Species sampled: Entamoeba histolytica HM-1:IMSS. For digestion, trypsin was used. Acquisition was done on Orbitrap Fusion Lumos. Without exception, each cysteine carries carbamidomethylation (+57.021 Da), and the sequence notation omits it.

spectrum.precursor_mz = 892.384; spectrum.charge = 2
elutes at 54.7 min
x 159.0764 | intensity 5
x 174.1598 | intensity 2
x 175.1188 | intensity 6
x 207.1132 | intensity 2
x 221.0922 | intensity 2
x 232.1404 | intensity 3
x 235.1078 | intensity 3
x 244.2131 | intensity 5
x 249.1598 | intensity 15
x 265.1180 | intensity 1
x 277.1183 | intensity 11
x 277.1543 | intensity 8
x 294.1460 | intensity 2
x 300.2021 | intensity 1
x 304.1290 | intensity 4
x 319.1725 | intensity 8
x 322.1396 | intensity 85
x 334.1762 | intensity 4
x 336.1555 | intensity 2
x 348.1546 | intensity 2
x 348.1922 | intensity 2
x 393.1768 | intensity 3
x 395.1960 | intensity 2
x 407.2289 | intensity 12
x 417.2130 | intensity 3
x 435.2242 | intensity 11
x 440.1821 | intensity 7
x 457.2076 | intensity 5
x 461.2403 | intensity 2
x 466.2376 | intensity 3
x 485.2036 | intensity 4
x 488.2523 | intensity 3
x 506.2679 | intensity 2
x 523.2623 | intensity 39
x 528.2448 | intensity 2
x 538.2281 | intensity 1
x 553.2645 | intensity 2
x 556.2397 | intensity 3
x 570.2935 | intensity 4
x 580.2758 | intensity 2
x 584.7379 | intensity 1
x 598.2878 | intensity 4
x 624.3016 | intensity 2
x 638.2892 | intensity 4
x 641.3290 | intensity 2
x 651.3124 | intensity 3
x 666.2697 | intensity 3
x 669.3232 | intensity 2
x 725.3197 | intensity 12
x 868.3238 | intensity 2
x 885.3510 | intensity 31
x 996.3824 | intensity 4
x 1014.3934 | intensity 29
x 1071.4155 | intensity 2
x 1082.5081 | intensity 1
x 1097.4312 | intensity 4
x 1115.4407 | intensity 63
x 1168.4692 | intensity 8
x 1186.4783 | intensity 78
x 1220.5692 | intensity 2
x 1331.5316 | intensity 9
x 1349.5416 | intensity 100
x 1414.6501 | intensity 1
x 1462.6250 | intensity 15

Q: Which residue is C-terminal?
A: Arginine (R).

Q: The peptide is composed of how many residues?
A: 16 residues in total.

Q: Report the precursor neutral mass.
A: 1782.753 Da = 2 × (m/z − 1.00728).

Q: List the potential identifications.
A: TGYIYATECSDGFSGR, probability 0.99

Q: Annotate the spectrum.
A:
175.1188,y1
232.1404,y2
319.1725,y3
466.2376,y4
523.2623,y5
638.2892,y6
725.3197,y7
885.3510,y8
1014.3934,y9
1115.4407,y10
1186.4783,y11
1349.5416,y12
1462.6250,y13
159.0764,b2
322.1396,b3
435.2242,b4
598.2878,b5
669.3232,b6
868.3238,y8-17
996.3824,y9-18
1097.4312,y10-18
1168.4692,y11-18
584.7379,y11-18(2+)
1331.5316,y12-18
666.2697,y12-18(2+)
304.1290,b3-18
417.2130,b4-18
580.2758,b5-18
651.3124,b6-18
294.1460,a3
407.2289,a4
570.2935,a5
641.3290,a6
207.1132,internal YA-28
221.0922,internal GY
235.1078,internal YA
249.1598,internal YI-28
277.1543,internal YI
334.1762,internal GYI
336.1555,internal YAT
348.1922,internal IYA

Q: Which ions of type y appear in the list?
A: y1, y2, y3, y4, y5, y6, y7, y8, y9, y10, y11, y12 and y13.